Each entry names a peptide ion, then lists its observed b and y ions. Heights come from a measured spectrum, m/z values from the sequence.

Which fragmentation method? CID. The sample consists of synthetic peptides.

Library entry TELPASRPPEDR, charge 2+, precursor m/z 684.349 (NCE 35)
231.0975	4	b2
290.1459	17	y2
512.7621	13	y9++
569.3042	100	y10++
613.2940	20	y5
755.4046	13	b7
1024.5171	1	y9
1078.5527	34	b10
1193.5797	26	b11

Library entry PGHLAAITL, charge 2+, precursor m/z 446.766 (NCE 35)
132.1019	5	y1
203.1159	1	b4++
233.1496	83	y2
292.1404	3	b3
330.6950	10	b7++
346.2336	35	y3
369.7291	5	y7++
381.2189	98	b8++
398.2398	2	y8++
405.2245	21	b4
417.2708	15	y4
476.2616	28	b5
488.3079	11	y5
547.2987	65	b6
601.3920	3	y6
660.3828	100	b7
761.4304	35	b8

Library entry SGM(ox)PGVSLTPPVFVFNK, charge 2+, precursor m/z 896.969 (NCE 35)
292.0962	1	b3
408.2242	7	y3
446.1704	1	b5
474.2711	2	y8++
507.2926	3	y4
545.2388	20	b6
632.2708	4	b7
654.3610	9	y5
745.3549	15	b8
751.4243	100	y14++
753.4294	2	y6
824.9420	8	y15++
846.4026	40	b9
850.4822	2	y7
947.5349	99	y8
1048.5826	47	y9
1139.5765	6	b12
1161.6666	17	y10
1248.6987	59	y11
1286.6449	2	b13
1347.7671	3	y12
1385.7134	7	b14
1501.8413	12	y14
1532.7817	2	b15

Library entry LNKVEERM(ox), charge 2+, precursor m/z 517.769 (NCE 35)
166.0532	22	y1
228.1343	18	b2
322.1544	12	y2
340.1576	2	y5++
356.2292	20	b3
357.1951	5	b6++
404.2051	100	y6++
435.2456	35	b7++
451.1969	43	y3
455.2976	43	b4
461.2266	43	y7++
580.2396	90	y4
584.3402	20	b5
679.3079	100	y5
713.3828	5	b6
807.4029	25	y6
869.4839	27	b7

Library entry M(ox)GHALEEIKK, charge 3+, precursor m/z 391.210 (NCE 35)
147.1128	17	y1
194.6496	33	y3++
205.0641	8	b2
259.1708	33	y4++
275.2078	17	y2
323.6921	17	y5++
328.1471	25	b6++
342.1230	8	b3
380.2342	100	y6++
413.1602	8	b4
415.7527	25	y7++
484.2822	83	y8++
512.7929	92	y9++
517.3344	67	y4
526.2442	17	b5
646.3770	33	y5
655.2868	25	b6
784.3294	17	b7
897.4135	17	b8

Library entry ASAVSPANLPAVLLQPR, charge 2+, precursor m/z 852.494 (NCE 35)
272.1717	9	y2
329.1819	2	b4
400.2303	10	y3
416.2140	6	b5
513.2667	10	b6
584.3038	2	b7
626.3984	34	y5
644.8904	32	y12++
688.4064	33	y13++
698.3468	4	b8
725.4669	5	y6
737.9407	4	y14++
773.4592	3	y15++
796.5040	3	y7
811.4308	30	b9
893.5567	100	y8
979.5208	2	b11
1006.6407	14	y9
1078.5891	15	b12
1120.6837	9	y10
1191.6732	8	b13
1288.7736	56	y12
1304.7573	8	b14
1375.8057	19	y13
1432.8158	13	b15

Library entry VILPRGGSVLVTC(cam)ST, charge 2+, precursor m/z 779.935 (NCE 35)
326.2438	4	b3
367.1282	9	y3
468.1759	27	y4
496.8162	2	b10++
546.3504	7	b11++
567.2443	13	y5
579.3977	4	b5
596.8743	6	b12++
617.3165	62	y12++
636.4191	2	b6
673.8585	64	y13++
676.8896	20	b13++
680.3284	19	y6
693.4406	2	b7
720.4056	31	b14++
730.4005	2	y14++
866.4288	2	y8
879.5411	26	b9
980.4717	4	y10
992.6251	28	b10
1091.6935	100	b11
1192.7412	23	b12
1233.6256	27	y12
1346.7097	5	y13
1352.7719	5	b13

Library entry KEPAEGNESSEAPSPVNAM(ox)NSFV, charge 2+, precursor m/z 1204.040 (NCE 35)
426.2347	1	b4
555.2773	6	b5
613.2650	3	y5
663.7941	3	b13++
684.3021	3	y6
726.3417	3	b7
798.3451	8	y7
855.3843	10	b8
862.3921	2	b17++
897.4135	3	y8
942.4163	12	b9
971.4283	5	b19++
994.4662	43	y9
1028.4498	10	b20++
1029.4484	11	b10
1071.9658	14	b21++
1081.4983	5	y10
1145.5000	30	b22++
1158.4910	55	b11
1178.5510	100	y11
1229.5281	91	b12
1249.5881	41	y12
1326.5808	4	b13
1378.6307	6	y13
1413.6128	36	b14
1465.6627	7	y14
1552.6948	7	y15
1609.7340	33	b16
1681.7374	3	y16
1723.7770	10	b17
1794.8141	7	b18
1795.7803	7	y17
1852.8018	5	y18
1941.8495	2	b19
1981.8444	2	y19

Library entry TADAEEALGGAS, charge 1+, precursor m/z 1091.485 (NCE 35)
604.2937	1	y7
617.2413	2	b6
688.2784	6	b7
801.3625	17	b8
858.3840	13	b9
915.4054	17	b10
919.4003	1	y10
986.4425	100	b11

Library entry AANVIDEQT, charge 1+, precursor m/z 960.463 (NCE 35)
356.1928	5	b4
469.2769	15	b5
584.3038	10	b6
605.2777	6	y5
704.3461	3	y6
713.3464	35	b7
818.3890	8	y7
841.4050	100	b8
889.4261	2	y8

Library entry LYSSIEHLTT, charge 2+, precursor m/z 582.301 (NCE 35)
221.1132	5	y2
277.1547	18	b2
334.1973	2	y3
364.1867	6	b3
400.7111	2	y7++
415.7058	2	b7++
444.2271	3	y8++
451.2187	7	b4
471.2562	8	y4
472.2478	7	b8++
522.7717	96	b9++
525.7587	7	y9++
564.3028	100	b5
600.2988	11	y5
693.3454	3	b6
713.3828	4	y6
800.4149	8	y7
830.4043	3	b7
887.4469	57	y8
943.4883	13	b8
1044.5360	17	b9
1050.5103	2	y9